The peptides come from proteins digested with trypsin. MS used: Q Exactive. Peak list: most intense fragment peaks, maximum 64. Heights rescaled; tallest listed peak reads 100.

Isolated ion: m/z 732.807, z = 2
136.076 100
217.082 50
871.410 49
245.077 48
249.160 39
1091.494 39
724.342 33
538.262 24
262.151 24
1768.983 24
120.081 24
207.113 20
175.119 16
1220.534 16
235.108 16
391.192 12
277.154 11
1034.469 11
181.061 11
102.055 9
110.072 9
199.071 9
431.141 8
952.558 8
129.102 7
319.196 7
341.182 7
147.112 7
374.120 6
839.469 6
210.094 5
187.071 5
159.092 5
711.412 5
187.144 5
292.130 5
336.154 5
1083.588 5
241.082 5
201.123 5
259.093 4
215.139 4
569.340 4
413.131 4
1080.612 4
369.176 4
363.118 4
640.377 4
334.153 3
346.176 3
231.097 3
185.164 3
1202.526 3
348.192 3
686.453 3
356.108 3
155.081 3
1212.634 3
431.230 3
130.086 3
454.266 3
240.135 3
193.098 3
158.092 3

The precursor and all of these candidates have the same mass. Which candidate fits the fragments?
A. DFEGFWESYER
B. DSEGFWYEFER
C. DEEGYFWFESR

Pick C, DEEGYFWFESR. Looking at matched b and y ions, we get 2 for A, 1 for B and 12 for C.

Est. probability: 99%
Fragment annotation: 175.119 -> y1, 262.151 -> y2, 391.192 -> y3, 538.262 -> y4, 724.342 -> y5, 871.410 -> y6, 1034.469 -> y7, 1091.494 -> y8, 1220.534 -> y9, 245.077 -> b2, 374.120 -> b3, 431.141 -> b4, 158.092 -> y1-NH3, 1202.526 -> y9-H2O, 356.108 -> b3-H2O, 413.131 -> b4-H2O, 217.082 -> a2, 187.071 -> int(EG), 231.097 -> int(EE-CO), 241.082 -> int(EE-H2O), 259.093 -> int(EE), 334.153 -> int(FW), 102.055 -> imm(E), 120.081 -> imm(F), 136.076 -> imm(Y), 159.092 -> imm(W)